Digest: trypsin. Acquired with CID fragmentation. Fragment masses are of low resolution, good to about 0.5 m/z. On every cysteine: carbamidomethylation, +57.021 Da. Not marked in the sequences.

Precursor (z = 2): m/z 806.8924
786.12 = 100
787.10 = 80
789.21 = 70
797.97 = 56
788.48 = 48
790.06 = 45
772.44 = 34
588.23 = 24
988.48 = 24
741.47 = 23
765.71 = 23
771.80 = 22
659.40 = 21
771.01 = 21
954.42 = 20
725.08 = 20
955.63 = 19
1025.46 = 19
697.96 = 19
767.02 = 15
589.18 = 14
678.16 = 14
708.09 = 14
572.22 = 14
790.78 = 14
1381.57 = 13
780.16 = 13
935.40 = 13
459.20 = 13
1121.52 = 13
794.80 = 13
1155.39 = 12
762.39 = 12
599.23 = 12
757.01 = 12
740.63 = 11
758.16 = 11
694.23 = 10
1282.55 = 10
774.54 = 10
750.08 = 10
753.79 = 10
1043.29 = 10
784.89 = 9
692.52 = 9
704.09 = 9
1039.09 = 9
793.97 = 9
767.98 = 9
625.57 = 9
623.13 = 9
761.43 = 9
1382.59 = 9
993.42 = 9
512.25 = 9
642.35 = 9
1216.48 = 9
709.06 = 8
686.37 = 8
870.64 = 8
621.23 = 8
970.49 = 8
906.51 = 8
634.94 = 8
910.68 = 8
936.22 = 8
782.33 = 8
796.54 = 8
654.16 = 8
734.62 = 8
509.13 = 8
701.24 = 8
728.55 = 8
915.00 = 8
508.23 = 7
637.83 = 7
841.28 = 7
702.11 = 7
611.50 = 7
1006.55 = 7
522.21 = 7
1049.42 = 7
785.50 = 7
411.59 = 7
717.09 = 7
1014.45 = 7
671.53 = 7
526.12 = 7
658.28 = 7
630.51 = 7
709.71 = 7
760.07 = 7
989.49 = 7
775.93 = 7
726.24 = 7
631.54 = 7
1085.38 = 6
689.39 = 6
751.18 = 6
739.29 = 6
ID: AFLCDAYLAEQVGR 99%
Molecular formula: C71H109N19O22S; Share of listed intensity explained: 23%; Precursor neutral mass: 1611.770 Da; Order not shown by the fragments: A1-F2, L3-C4, G13-R14
Annotated peaks: 459.20 y4, 588.23 y5, 659.40 y6, 772.44 y7, 935.40 y8, 1006.55 y9, 1121.52 y10, 697.96 y12(2+), 678.16 b6, 841.28 b7, 954.42 b8, 1025.46 b9, 1282.55 b11, 1381.57 b12, 642.35 y6-NH3, 988.48 y9-H2O, 797.97 p-H2O(2+), 936.22 y8 13C, 1382.59 b12 13C